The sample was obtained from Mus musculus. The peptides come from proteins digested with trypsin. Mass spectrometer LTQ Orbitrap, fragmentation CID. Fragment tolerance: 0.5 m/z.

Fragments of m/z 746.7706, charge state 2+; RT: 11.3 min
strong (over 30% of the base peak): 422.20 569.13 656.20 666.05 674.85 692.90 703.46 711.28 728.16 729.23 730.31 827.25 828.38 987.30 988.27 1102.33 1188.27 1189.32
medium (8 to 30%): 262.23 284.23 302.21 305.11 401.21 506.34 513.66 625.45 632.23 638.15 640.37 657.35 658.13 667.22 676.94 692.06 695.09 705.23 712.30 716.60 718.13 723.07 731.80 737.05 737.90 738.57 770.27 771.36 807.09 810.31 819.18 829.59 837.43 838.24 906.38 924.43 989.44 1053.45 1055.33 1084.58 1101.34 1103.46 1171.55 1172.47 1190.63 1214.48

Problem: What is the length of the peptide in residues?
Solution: Residue count: 12.

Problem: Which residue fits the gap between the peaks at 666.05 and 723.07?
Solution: It works out to 57.02, which fits glycine (G) (residue mass 57.02).

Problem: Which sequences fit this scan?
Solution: [Carbamidomethyl]-SC[Carbamidomethyl]SNC[Carbamidomethyl]GNSFC[Carbamidomethyl]SR
Probability: 85%
Other possibilities: anything else, 15%

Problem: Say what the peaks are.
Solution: 422.20 [y3], 827.25 [y7], 656.20 [y5], 1188.27 [y10], 987.30 [y8], 569.13 [y4], 666.05 [b5], 828.38 [y7 iso1], 674.85 [y11++], 988.27 [y8 iso1], 657.35 [y5 iso1], 770.27 [y6], 305.11 [b2], 1101.34 [y9], 705.23 [b6-H2O], 638.15 [a5 or y5-H2O], 723.07 [b6], 667.22 [b5 iso1], 819.18 [b7-H2O]

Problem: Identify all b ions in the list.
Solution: b2, b5 and b6.

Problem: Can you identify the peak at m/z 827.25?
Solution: m/z 827.25 is due to y7, that is, the last 7 residues (GNSFCSR), charge 1+.

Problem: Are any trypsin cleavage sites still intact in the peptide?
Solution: Count: 0.

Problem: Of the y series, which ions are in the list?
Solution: y3, y4, y5, y6, y7, y8, y9, y10 and y11.